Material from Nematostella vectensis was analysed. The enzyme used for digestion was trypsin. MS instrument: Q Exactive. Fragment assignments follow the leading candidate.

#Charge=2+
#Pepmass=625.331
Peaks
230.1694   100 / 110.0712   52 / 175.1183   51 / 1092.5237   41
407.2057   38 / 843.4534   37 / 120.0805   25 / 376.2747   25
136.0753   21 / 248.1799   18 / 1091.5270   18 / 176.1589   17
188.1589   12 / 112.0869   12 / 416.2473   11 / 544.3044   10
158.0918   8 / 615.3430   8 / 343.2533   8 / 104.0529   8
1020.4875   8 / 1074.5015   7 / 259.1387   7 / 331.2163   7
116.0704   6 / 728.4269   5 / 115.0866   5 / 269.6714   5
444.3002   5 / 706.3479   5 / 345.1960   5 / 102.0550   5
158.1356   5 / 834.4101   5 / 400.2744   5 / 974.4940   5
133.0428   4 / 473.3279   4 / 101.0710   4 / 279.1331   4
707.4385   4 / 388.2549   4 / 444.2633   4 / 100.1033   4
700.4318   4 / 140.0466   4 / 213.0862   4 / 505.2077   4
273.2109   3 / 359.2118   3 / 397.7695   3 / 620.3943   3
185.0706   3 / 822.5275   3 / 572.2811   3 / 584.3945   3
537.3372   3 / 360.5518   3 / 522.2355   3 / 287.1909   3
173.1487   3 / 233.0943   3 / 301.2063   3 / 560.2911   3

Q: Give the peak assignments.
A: 230.1694 intact tag, 175.1183 y1, 407.2057 y3, 843.4534 b5, 112.0869 imm. R-NH3, 416.2473 b1, 544.3044 b2, 158.0918 y1-NH3, 615.3430 b3, 104.0529 imm. M, 259.1387 y2-NH3, 728.4269 b4, 706.3479 y6, 834.4101 y7, 974.4940 b6, 101.0710 imm. Q, 388.2549 a1, 700.4318 a4, 505.2077 y4-NH3, 522.2355 y4

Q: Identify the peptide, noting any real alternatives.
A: (+229.16)-WQALDMTR - 0.99